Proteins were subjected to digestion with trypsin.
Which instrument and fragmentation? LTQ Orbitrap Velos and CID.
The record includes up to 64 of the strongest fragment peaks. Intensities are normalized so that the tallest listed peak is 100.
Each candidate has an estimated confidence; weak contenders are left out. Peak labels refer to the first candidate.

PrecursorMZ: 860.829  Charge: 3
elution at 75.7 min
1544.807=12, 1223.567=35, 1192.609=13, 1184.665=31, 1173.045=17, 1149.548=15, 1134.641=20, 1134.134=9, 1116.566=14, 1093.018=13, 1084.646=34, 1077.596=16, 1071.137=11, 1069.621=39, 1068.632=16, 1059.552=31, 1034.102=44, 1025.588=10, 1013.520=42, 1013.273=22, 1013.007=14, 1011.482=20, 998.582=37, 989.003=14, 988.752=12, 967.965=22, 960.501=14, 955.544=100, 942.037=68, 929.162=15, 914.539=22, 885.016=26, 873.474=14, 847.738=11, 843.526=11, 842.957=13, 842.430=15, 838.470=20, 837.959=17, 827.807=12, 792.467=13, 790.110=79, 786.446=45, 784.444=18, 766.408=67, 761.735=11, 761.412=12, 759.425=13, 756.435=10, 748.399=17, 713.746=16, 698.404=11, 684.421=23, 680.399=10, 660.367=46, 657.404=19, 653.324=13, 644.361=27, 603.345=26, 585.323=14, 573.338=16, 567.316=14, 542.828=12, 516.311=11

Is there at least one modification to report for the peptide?
No, nothing to report.

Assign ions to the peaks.
657.40 y6, 786.45 y7, 914.54 y8, 1084.65 y10, 542.83 y10 2+, 684.42 y13 2+, 792.47 y15 2+, 885.02 y17 2+, 942.04 y18 2+, 998.58 y19 2+, 1034.10 y20 2+, 1069.62 y21 2+, 1134.13 y22 2+, 1184.67 y23 2+, 790.11 y23 3+, 827.81 y24 3+, 585.32 b6, 698.40 b7, 1025.59 y20-NH3 2+, 567.32 b6-H2O, 680.40 b7-H2O, 1134.64 y22 2+ M+1

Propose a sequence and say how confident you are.
VLTEAAINGKTDALVGLKENVIVGR
How sure: 0.99